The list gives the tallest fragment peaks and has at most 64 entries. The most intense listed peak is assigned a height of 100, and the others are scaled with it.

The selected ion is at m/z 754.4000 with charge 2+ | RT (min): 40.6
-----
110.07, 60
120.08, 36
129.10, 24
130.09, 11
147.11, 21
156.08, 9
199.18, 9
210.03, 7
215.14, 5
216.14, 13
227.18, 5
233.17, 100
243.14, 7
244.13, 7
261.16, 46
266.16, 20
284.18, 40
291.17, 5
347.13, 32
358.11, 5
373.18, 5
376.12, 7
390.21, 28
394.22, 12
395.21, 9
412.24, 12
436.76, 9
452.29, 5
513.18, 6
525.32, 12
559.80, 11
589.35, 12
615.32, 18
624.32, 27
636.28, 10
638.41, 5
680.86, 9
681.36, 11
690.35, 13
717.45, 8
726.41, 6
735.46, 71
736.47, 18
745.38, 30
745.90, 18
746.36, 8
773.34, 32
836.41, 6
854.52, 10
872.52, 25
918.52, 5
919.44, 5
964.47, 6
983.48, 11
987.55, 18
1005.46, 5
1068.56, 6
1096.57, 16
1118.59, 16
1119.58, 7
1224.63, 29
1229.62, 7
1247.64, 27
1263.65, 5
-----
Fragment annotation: 147.11 (y1), 284.18 (y2), 412.24 (y3), 525.32 (y4), 638.41 (y5), 735.46 (y6), 872.52 (y7), 436.76 (y7++), 987.55 (y8), 1118.59 (y9), 559.80 (y9++), 1247.64 (y10), 624.32 (y10++), 680.86 (y11++), 261.16 (b2), 390.21 (b3), 636.28 (b5), 773.34 (b6), 983.48 (b8), 1096.57 (b9), 1224.63 (b10), 129.10 (y1-H2O), 130.09 (y1-NH3), 266.16 (y2-H2O), 394.22 (y3-H2O), 395.21 (y3-NH3), 1229.62 (y10-H2O), 615.32 (y10-H2O++), 233.17 (a2), 199.18 (LI-CO internal), 215.14 (IE-CO internal), 227.18 (LI internal), 243.14 (IE internal), 358.11 (EMD-H2O internal), 376.12 (EMD internal), 452.29 (PLIQ internal), 513.18 (EMDH internal), 589.35 (PLIQH internal), 110.07 (immonium H), 120.08 (immonium F)
Top hit: FIEMDHPLIQHK [very high]
Mods: none; Elemental formula: C69H106N18O18S; Monoisotopic mass: 1506.7653 Da; Share of listed intensity explained: 77%; Cleavages seen: 11 of 11; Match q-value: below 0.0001; Protein match: Uracil phosphoribosyltransferase (upp, A0AB35FYW6); Position in protein: 4-15; Organism: Leuconostoc gelidum

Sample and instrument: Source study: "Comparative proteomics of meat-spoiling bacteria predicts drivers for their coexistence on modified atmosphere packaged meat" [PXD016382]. Five meat-spoiling bacteria (Brochothrix thermosphacta and four lactic acid bacteria of the genera Carnobacterium and Leuconostoc) were grown in a meat simulation medium under constant aeration with air, 100% N2, 30% CO2/70% O2 or 30% CO2/70% N2. The study asks how oxygen and carbon dioxide reshape each species' proteome, using label-free quantitative proteomics of exponential-phase cells from triplicate cultures. Recorded for this sample: material: bacterial cells; medium: meat simulation medium; time: exponential growth phase. The enzyme used for digestion was trypsin. Acquisition details: instrument Q Exactive HF-X, fragmentation HCD.